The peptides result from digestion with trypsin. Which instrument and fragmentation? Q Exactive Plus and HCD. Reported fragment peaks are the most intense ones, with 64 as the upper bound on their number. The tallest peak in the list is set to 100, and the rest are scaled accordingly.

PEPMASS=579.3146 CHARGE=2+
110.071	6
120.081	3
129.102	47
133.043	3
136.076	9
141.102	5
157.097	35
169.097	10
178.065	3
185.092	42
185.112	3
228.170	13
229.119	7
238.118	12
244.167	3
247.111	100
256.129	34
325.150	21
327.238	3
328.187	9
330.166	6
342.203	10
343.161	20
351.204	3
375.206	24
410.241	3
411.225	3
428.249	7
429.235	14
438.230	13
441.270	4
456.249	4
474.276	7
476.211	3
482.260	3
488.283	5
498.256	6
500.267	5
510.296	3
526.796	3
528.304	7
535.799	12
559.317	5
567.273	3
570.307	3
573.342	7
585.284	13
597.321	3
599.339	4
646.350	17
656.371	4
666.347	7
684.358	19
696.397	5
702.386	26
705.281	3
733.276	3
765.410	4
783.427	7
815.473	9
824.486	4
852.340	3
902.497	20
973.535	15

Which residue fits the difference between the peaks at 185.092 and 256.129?
The separation is 71.037, consistent with alanine (A) at residue mass 71.037.

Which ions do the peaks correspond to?
| m/z | ion |
|---|---|
| 247.111 | y(2) |
| 185.092 | b(2) |
| 157.097 | a(2) |
| 256.129 | b(3) |
| 702.386 | y(6) |
| 375.206 | y(3) |
| 325.150 | b(4)-18 |
| 343.161 | b(4) |
| 902.497 | y(8) |
| 684.358 | b(7) |
| 973.535 | y(9) |
| 429.235 | internal SIEV |
| 585.284 | b(6) |
| 438.230 | b(5)-18 |
| 228.170 | internal VK |
| 535.799 | y(10)(2+) |
| 238.118 | b(3)-18 |
| 169.097 | internal PA |
| 342.203 | internal IEV |
| 328.187 | internal EVV |
| 815.473 | y(7) |
| 229.119 | internal EV |
| 573.342 | y(5) |
| 783.427 | b(8) |
| 474.276 | y(4) |
| 428.249 | a(5) |
| 666.347 | b(7)-18 |
| 498.256 | internal PASIE |
| 330.166 | internal SIE |
| 141.102 | internal PA-28 |
| 441.270 | internal IEVV |
| 765.410 | b(8)-18 |
| 456.249 | b(5) |
| 597.321 | internal PASIEV |
| 570.307 | prec-18(2+) |
| 327.238 | internal VVK |
| 567.273 | b(6)-18 |
| 526.796 | y(10)-18(2+) |

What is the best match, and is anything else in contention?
{"SPASIEVVKPM": "99%"}

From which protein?
Guanine nucleotide-binding protein-like 3 (GNL3, Q9BVP2), residues 324 to 334.

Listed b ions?
b2, b3, b4, b5, b6, b7 and b8.